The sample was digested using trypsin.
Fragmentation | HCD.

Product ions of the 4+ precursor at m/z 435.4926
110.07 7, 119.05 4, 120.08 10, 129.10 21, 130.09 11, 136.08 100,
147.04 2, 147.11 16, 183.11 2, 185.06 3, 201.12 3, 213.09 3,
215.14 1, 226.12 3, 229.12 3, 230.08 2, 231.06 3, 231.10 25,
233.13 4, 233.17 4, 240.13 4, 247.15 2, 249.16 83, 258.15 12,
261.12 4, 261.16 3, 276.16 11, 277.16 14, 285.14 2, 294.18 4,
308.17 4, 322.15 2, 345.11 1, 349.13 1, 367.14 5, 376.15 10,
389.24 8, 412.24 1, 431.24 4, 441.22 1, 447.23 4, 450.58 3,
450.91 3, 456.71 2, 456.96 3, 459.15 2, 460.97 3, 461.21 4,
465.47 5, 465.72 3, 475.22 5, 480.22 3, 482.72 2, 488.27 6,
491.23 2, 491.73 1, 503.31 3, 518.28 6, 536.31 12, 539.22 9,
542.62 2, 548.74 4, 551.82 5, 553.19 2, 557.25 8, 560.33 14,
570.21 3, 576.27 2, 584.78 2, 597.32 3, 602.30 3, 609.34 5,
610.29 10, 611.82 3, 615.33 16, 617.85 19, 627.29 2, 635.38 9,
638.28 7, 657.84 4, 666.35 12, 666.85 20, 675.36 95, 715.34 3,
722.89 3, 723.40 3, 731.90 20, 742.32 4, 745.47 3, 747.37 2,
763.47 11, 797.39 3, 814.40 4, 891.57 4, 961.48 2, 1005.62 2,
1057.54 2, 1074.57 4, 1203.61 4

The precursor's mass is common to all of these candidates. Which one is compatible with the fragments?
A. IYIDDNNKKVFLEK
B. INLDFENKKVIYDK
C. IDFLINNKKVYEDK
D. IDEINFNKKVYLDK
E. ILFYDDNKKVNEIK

A, that is, IYIDDNNKKVFLEK. Match counts for b and y ions: 19 for A, 2 for B, 3 for C, 3 for D and 4 for E.

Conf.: confident, 99%
Ion assignments: {"F immonium": 120.08, "y1-H2O": 129.10, "y1-NH3": 130.09, "Y immonium": 136.08, "y1": 147.11, "internal ID-CO": 201.12, "internal ID": 229.12, "internal DN": 230.08, "internal DD": 231.06, "internal FL-CO": 233.17, "internal VF": 247.15, "a2": 249.16, "y2-H2O": 258.15, "internal FL": 261.16, "y2": 276.16, "b2": 277.16, "internal DDN": 345.11, "y3": 389.24, "y10 3+": 412.24, "y11 3+": 450.58, "b11 3+": 450.91, "internal DDNN": 459.15, "y12 3+": 488.27, "y8 2+": 503.31, "y4": 536.31, "y13 3+": 542.62, "y9-NH3 2+": 551.82, "y9 2+": 560.33, "y10-NH3 2+": 609.34, "y10 2+": 617.85, "y5": 635.38, "y11-H2O 2+": 666.35, "b11-H2O 2+": 666.85, "y11 2+": 675.36, "y12-H2O 2+": 722.89, "b12-H2O 2+": 723.40, "y12 2+": 731.90, "y6-H2O": 745.47, "y6": 763.47, "y7": 891.57, "y8": 1005.62}